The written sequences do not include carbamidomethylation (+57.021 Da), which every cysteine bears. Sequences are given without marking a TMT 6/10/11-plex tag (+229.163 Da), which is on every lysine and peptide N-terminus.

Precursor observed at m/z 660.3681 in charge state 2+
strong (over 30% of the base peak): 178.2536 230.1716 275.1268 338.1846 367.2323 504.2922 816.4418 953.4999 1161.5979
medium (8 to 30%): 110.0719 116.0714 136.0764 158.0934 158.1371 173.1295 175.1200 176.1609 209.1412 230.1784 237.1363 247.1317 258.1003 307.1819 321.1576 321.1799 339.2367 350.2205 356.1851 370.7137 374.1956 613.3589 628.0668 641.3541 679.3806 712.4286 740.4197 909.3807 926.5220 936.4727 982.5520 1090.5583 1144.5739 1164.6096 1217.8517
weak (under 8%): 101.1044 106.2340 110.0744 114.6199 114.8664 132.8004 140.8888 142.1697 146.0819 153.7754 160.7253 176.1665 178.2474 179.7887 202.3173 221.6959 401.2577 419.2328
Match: HHHVIEYR
Posterior probability: 0.99
Alternatives: none found
Modified residues: only the fixed ones; Formula: C57[13C]4H91N18[15N]O14; Precursor error: +9.0 ppm; Share of listed intensity explained: 57%; Cleavages seen: 6 of 7; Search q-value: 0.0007; From protein: Meso-diaminopimelate D-dehydrogenase (Dhaf_0187, B8FZH2); Location: 266-273; Taxon: Desulfitobacterium hafniense; Measured neutral mass: 1318.722 Da
Annotation:
mz,ion
110.0719,imm(H)
136.0764,imm(Y)
158.0934,y1-17
175.1200,y1
209.1412,internal HV-28
230.1716,whole tag
237.1363,internal HV
247.1317,internal HH-28
275.1268,internal HH
321.1576,y2-17
338.1846,y2
339.2367,a1
350.2205,internal HVI
367.2323,b1
370.7137,b4^2
374.1956,internal HHV
504.2922,b2
613.3589,a3
641.3541,b3
679.3806,y5
712.4286,a4
740.4197,b4
816.4418,y6
936.4727,y7-17
953.4999,y7
982.5520,b6

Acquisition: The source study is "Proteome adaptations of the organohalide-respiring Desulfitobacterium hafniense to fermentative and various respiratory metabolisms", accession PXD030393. The sample was prepared from Desulfitobacterium hafniense DCB-2. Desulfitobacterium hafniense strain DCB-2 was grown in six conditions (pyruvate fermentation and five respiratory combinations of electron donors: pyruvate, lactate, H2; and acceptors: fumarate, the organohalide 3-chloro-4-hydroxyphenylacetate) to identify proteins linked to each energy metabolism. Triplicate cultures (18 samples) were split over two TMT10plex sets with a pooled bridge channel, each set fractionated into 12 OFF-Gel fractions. Sample details: strain: DCB-2; material: cells; extract: OFF-Gel peptide fraction; fraction: 10. Proteolysis: trypsin. Recorded with HCD fragmentation (instrument: Orbitrap Fusion Lumos).